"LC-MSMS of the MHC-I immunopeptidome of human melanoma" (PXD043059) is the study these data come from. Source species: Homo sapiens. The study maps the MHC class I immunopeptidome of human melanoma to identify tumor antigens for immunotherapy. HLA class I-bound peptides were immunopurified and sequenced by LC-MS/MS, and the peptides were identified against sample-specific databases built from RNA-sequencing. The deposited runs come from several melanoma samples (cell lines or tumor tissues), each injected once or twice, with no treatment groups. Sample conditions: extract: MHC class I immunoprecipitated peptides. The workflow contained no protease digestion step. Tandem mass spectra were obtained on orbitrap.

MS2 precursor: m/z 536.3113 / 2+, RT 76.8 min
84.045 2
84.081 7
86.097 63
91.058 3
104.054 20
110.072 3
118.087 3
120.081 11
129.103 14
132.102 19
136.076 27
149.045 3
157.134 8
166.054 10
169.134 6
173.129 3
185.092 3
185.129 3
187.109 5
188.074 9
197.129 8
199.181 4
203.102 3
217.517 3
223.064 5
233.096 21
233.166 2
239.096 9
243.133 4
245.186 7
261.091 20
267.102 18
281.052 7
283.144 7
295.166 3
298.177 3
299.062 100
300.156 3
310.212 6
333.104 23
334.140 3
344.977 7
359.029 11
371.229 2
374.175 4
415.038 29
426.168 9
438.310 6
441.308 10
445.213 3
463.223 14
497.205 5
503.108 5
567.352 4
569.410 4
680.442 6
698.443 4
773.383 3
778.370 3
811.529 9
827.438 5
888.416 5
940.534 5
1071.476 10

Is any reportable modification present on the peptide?
The answer is no.

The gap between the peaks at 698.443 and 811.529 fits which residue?
A difference of 113.086 is observed; it matches leucine or isoleucine (L/I), residue mass 113.084.

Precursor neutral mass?
Mass (neutral) 1070.608 Da, computed as (m/z − 1.00728) × 2.

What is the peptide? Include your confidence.
MELEKPVLI - near certain, 99%

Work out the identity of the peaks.
86.10 (L/I immonium), 233.10 (a2), 104.05 (M immonium), 261.09 (b2), 132.10 (y1), 441.31 (y4), 811.53 (y7), 245.19 (y2), 84.08 (K-NH3 immonium), 438.31 (int KPVL), 310.21 (int PVL), 680.44 (y6-H2O), 827.44 (b7), 940.53 (b8), 569.41 (y5), 374.18 (b3), 698.44 (y6), 371.23 (int LEK), 84.05 (E-H2O immonium)

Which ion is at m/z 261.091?
The peak at m/z 261.091 belongs to b2, i.e. the first 2 residues (ME), charge 1+.

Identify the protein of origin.
Phospholysine phosphohistidine inorganic pyrophosphate phosphatase (LHPP, Q9H008), residues 143 to 151.

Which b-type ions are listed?
b2, b3, b7 and b8.

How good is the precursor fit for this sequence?
A theoretical m/z of 536.3096 puts the error at +3.2 ppm.